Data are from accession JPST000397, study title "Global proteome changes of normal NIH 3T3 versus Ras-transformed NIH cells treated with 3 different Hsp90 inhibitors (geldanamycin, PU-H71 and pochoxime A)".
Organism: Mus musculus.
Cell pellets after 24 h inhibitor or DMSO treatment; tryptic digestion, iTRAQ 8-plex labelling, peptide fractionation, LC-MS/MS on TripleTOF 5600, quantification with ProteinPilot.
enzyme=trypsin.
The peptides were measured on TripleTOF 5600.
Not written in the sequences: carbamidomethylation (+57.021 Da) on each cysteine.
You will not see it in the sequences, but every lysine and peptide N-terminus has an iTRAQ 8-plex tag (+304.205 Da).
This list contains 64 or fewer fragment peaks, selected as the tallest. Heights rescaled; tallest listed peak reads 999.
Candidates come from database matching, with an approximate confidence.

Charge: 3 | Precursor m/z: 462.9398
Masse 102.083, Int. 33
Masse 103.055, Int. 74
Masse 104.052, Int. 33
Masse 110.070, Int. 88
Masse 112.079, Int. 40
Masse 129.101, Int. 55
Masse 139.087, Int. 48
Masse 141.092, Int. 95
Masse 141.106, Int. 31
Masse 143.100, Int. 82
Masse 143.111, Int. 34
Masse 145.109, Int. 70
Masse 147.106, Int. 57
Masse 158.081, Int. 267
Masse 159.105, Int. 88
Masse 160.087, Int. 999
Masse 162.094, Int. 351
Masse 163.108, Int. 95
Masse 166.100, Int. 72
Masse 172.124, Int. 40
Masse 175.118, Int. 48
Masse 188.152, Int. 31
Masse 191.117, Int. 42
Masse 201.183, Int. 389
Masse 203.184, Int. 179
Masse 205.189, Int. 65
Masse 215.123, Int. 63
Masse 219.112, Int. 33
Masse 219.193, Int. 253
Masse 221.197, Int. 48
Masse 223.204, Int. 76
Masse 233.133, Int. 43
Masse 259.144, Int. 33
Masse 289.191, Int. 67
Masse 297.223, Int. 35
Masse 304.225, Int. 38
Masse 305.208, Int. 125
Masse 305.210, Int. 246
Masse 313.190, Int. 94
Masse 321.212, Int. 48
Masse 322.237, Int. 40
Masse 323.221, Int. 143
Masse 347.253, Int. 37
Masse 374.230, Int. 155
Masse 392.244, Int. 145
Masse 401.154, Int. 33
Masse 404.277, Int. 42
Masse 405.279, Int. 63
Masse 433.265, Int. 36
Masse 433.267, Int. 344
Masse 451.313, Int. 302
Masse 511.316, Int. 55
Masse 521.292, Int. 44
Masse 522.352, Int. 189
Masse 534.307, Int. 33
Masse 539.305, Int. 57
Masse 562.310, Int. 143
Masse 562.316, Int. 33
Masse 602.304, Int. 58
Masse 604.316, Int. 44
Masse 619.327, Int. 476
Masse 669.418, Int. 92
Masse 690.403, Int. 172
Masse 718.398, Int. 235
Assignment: QEGVFAK
Conf.: almost certain
Mods: only the fixed ones
Molecular formula: C49[13C]14H103N15[15N]2O17
Monoisotopic mass: 1385.8128 Da
Precursor error: -11.0 ppm
Explained intensity: 30%
Backbone bonds with an ion: 6 of 6
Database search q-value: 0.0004
Taxon: Mus musculus
Identified fragments: 305.210 is tag ion; 405.279 is a(1); 433.267 is b(1); 451.313 is y(1); 522.352 is y(2); 534.307 is a(2); 562.316 is b(2); 602.304 is b(3)-NH3; 619.327 is b(3); 669.418 is y(3); 690.403 is a(4); 718.398 is b(4)